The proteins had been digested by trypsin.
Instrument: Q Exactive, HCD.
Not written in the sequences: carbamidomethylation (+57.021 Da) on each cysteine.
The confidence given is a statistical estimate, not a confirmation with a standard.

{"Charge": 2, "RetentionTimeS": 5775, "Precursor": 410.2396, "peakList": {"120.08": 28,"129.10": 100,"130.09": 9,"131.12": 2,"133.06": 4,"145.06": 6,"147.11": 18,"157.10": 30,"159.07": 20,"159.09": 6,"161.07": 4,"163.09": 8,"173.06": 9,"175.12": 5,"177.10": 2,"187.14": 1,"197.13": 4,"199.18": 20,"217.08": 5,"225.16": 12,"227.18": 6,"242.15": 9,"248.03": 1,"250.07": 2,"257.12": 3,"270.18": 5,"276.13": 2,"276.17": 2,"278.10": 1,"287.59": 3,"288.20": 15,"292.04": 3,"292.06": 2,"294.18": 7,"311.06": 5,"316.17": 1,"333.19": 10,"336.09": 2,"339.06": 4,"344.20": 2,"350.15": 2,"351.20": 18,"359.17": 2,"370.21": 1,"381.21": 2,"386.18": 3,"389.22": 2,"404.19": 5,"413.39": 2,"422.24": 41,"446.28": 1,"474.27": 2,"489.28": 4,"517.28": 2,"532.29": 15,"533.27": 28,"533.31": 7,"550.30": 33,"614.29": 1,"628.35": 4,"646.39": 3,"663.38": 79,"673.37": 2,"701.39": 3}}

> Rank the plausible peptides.
#1 [Carbamyl]-ILQAGFK	fairly confident, 85%

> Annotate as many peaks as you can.
147.11 y1, 294.18 y2, 351.20 y3, 422.24 y4, 550.30 y5, 663.38 y6, 157.10 b1, 270.18 b2, 673.37 b6, 130.09 y1-NH3, 276.17 y2-H2O, 333.19 y3-H2O, 533.27 y5-NH3, 381.21 b3-NH3, 129.10 a1, 242.15 LQ internal, 257.12 QAG internal, 276.13 AGF internal, 370.21 LQAG internal, 404.19 QAGF internal, 120.08 immonium F

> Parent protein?
Microtubule-associated protein RP/EB family member 1 (MAPRE1, Q15691), residues 77 to 83.

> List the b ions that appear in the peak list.
b1, b2 and b6.

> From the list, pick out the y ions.
y1, y2, y3, y4, y5 and y6.

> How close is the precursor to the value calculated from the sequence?
Compared with the calculated m/z (410.2398), the error amounts to -0.5 ppm.